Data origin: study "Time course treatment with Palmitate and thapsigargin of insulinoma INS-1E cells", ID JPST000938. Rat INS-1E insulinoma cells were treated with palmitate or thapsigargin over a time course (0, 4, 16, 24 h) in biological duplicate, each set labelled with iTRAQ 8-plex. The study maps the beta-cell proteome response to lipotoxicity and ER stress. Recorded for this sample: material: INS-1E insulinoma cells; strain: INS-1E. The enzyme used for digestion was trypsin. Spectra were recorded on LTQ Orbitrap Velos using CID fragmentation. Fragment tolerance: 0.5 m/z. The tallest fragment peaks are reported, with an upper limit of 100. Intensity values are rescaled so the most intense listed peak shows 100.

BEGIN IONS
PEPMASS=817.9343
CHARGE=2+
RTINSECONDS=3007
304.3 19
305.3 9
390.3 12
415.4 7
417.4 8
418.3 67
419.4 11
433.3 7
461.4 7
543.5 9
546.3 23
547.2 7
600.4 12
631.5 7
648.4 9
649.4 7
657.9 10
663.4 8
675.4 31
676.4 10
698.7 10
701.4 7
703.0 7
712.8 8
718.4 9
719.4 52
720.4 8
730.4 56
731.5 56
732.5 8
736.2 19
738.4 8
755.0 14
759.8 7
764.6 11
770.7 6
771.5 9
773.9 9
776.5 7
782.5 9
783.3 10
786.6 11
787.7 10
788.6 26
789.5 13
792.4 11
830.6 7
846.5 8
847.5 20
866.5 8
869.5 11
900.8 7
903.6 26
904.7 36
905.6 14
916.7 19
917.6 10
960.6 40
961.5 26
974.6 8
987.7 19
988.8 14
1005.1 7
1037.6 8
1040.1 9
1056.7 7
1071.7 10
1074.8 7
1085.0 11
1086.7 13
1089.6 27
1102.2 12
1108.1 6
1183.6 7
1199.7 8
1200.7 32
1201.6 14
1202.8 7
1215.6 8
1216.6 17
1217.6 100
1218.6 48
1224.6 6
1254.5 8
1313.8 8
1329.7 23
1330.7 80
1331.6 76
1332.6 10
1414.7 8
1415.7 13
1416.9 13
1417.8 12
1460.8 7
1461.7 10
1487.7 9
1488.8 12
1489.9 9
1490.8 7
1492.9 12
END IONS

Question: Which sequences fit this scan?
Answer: [iTRAQ8plex]-IQELQASQEER (secure)

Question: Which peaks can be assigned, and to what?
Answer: 1217.6 = y10+; 418.3 = b1+; 719.4 = y6+; 1218.6 = y10+ 13C; 960.6 = y8+; 1200.7 = y10-NH3+; 675.4 = b3+; 1089.6 = y9+; 788.6 = b4+; 961.5 = y8+ 13C; 546.3 = b2+; 847.5 = y7+; 304.3 = y2+; 987.7 = b6+; 916.7 = b5+; 1201.6 = y10-NH3+ 13C; 988.8 = b6+ 13C; 789.5 = b4+ 13C; 390.3 = a1+; 419.4 = b1+ 13C; 917.6 = b5+ 13C; 676.4 = b3+ 13C; 1071.7 = y9-H2O+; 771.5 = b4-NH3+; 648.4 = y5+; 720.4 = y6+ 13C; 1199.7 = y10-H2O+; 1313.8 = b9-H2O+; 1074.8 = b7+; 547.2 = b2+ 13C; 1460.8 = b10+; 433.3 = y3+; 631.5 = y5-NH3+; 1056.7 = b7-H2O+; 701.4 = y6-H2O+; 770.7 = b4-H2O+

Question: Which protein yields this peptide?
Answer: Mitotic arrest deficient 1 like 1 (Mad1l1, A0A8I6A596, Rattus norvegicus), residues 257 to 267 (other genes whose proteins hold it: 1).

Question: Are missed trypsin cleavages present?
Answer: The peptide contains none.

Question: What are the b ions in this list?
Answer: b1, b2, b3, b4, b5, b6, b7 and b10.